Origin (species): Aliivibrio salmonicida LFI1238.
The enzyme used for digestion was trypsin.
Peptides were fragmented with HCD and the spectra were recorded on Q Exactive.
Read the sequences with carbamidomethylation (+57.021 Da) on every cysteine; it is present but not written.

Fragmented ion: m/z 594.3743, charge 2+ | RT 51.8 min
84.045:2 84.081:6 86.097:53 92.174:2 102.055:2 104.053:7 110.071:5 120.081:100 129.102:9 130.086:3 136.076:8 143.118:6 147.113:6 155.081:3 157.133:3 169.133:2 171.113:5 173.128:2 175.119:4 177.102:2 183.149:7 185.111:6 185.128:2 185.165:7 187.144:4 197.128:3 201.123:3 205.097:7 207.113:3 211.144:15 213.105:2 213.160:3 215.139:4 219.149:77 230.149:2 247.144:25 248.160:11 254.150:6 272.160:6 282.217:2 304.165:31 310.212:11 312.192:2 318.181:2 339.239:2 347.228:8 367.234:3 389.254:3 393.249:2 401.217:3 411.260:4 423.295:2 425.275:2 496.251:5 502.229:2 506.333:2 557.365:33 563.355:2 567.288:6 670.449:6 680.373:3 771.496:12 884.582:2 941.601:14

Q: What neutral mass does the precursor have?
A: That works out to 1186.734 Da: (m/z − 1.00728) × 2.

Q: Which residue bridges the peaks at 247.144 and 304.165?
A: It works out to 57.021, which fits glycine (G) (residue mass 57.021).

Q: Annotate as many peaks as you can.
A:
84.081,K-NH3 immonium
86.097,L/I immonium
120.081,F immonium
129.102,y1-H2O
130.086,y1-NH3
143.118,int. GL-CO
147.113,y1
171.113,int. GL
173.128,int. VT-CO
177.102,int. FG-CO
183.149,int. LP-CO
185.165,int. LV-CO
187.144,int. LT-CO
197.128,int. LT-H2O
201.123,int. VT
205.097,int. FG
211.144,int. LP
213.160,int. LV
215.139,int. LT
219.149,a2
230.149,y2-H2O
247.144,b2
248.160,y2
254.150,int. GLT-H2O
272.160,int. GLT
304.165,b3
310.212,int. PLV
312.192,int. TLP
318.181,int. FGL
347.228,y3
411.260,int. PLVT
423.295,int. LPLV
425.275,int. LTLP
557.365,y5
670.449,y6
771.496,y7
884.582,y8
941.601,y9

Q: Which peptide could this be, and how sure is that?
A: VFGLTLPLVTK - high, 99%

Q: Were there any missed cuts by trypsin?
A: No missed cleavages.

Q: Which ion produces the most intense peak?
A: The m/z 120.081 peak is F immonium, meaning the immonium ion of phenylalanine.

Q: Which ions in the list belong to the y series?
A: y1, y2, y3, y5, y6, y7, y8 and y9.

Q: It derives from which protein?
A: Tyrosine--tRNA ligase (tyrS, B6EHW3), residues 221 to 231.